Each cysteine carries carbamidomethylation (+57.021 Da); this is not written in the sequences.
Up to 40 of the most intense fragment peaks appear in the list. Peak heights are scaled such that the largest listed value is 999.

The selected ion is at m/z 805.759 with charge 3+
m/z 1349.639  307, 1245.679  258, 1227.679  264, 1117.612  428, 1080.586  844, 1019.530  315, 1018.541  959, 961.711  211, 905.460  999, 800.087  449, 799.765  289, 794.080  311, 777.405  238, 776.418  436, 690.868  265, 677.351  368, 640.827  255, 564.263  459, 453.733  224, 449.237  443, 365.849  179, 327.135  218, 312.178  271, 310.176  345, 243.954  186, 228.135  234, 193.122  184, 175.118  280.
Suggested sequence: QQSIKDIEEVQVLEVIDHHR
Confidence in the match: high
Modifications: none
Formula: C104H171N31O35
Calculated mass: 2414.2554 Da
Backbone bonds with an ion: 10 of 19
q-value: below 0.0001
Taxon: Bacillus subtilis
Observed mass: 2414.255 Da
Matched peaks: 175.118 y1, 228.135 int VQ, 312.178 y2, 327.135 b3-NH3, 449.237 y3, 564.263 y4, 640.827 b11-H2O++, 677.351 y5, 776.418 y6, 800.087 p-NH3+++, 905.460 y7, 1018.541 y8, 1117.612 y9, 1245.679 y10

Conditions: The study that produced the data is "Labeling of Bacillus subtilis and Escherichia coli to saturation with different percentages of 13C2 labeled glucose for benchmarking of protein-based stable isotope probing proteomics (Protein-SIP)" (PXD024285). The study covers Escherichia coli and Bacillus subtilis subsp. subtilis 6051-HGW. Benchmark for protein-based stable isotope probing: Escherichia coli and Bacillus subtilis pure cultures were grown to saturation labeling with glucose in which 0 to 10% was replaced by single-carbon labeled 13C2 glucose (eight levels, triplicate cultures). Proteomes were measured to test algorithms estimating 13C content of peptides. Cell pellets lysed in SDS/DTT buffer at 95 °C, FASP tryptic digestion; 400-800 ng peptides on C18 precolumn and 50 cm PepMap C18 column, 140 min gradient, Q Exactive Plus, MS1 resolution 70,000, data-dependent MS/MS. Sample details: strain: ATCC 6051; material: cells; medium: Bacillus minimal medium with glucose; treatment: glucose-2-13C labeling; dose: 0% 13C2 glucose (natural abundance). Digestion: trypsin. Instrument and fragmentation method: Q Exactive Plus, HCD.